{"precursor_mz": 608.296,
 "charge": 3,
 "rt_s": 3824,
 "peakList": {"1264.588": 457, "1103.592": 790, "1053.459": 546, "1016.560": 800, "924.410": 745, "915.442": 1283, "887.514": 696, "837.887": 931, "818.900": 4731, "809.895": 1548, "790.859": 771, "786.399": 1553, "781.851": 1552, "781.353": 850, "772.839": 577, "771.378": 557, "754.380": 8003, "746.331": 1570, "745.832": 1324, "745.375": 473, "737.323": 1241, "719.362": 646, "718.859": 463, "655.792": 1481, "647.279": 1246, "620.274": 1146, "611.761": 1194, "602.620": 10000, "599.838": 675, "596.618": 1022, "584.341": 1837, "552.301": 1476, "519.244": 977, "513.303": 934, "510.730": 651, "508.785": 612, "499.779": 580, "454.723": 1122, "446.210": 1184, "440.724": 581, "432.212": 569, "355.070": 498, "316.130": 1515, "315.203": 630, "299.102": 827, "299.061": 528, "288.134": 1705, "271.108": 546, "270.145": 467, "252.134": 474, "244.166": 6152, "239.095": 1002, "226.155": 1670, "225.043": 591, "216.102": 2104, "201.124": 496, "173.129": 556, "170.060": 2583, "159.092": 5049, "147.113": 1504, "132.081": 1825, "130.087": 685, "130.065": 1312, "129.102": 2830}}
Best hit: WEAERVHESDAPTAPK [0.99]
Elemental formula: C79H119N23O27; Calculated monoisotopic mass: 1821.8646 Da; Explained intensity: 73%
Ions assigned: 602.620 -> prec-NH3+++; 754.380 -> y14++; 244.166 -> y2+; 159.092 -> Imm-W; 818.900 -> y15++; 129.102 -> y1-H2O+; 584.341 -> y6+; 288.134 -> a2+; 226.155 -> y2-H2O+; 746.331 -> b13-NH3++; 786.399 -> y8+; 781.851 -> b14-NH3++; 809.895 -> y15-H2O++; 316.130 -> b2+; 147.113 -> y1+; 655.792 -> b11++; 745.832 -> b13-H2O++; 915.442 -> y9+; 647.279 -> b11-NH3++; 611.761 -> b10-NH3++; 446.210 -> b7-NH3++; 620.274 -> b10++; 454.723 -> b7++; 519.244 -> b8++; 513.303 -> y5+; 781.353 -> b14-H2O++; 130.087 -> y1-NH3+; 510.730 -> b8-NH3++; 719.362 -> y13++ isotope; 315.203 -> y3+; 771.378 -> b6+; 252.134 -> internal APT-H2O; 745.375 -> y14-H2O++; 270.145 -> internal APT; 718.859 -> y13++

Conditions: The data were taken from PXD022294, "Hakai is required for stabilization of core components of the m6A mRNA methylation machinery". The origin of the sample is Drosophila melanogaster. enzyme=trypsin. Setup: Q Exactive Plus, HCD.